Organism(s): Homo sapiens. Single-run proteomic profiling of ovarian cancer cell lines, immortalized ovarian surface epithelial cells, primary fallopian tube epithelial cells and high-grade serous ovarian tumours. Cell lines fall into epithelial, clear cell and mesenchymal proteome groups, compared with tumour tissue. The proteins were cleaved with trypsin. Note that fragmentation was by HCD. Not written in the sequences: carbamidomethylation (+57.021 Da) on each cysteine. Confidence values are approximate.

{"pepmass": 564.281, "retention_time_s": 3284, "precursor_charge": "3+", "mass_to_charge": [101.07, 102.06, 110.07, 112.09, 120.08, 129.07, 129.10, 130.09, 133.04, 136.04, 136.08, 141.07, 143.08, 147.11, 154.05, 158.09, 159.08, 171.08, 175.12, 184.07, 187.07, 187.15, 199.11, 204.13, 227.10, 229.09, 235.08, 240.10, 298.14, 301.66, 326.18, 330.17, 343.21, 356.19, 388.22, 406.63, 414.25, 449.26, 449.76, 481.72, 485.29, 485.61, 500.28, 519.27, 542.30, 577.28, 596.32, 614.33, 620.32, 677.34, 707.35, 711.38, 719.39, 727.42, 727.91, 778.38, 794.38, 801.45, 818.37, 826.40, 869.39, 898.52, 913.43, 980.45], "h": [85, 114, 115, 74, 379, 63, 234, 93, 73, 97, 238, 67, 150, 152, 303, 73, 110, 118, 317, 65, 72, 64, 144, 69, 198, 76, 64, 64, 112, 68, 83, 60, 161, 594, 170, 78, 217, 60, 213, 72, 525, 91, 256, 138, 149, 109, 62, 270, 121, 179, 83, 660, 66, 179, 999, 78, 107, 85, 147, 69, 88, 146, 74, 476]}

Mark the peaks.
101.07 int. AG-CO
102.06 imm. E
112.09 imm. R-NH3
120.08 imm. F
129.07 int. AG
141.07 int. TG-H2O
143.08 int. AA
158.09 y1-NH3
159.08 int. TG
175.12 y1
199.11 int. PE-CO
227.10 int. PE
298.14 int. PEA
301.66 b6-H2O++
326.18 y3-NH3
330.17 b7-H2O++
343.21 y3
356.19 y7++
414.25 y4
481.72 b10-H2O++
485.29 y5
519.27 b5
596.32 y6-H2O
614.33 y6
620.32 b6
677.34 b7
711.38 y7
778.38 b8
826.40 y8
980.45 b10

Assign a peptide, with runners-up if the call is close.
RAGSFTGTSDPEAAPAR [high]

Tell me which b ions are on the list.
b5, b6, b7, b8 and b10.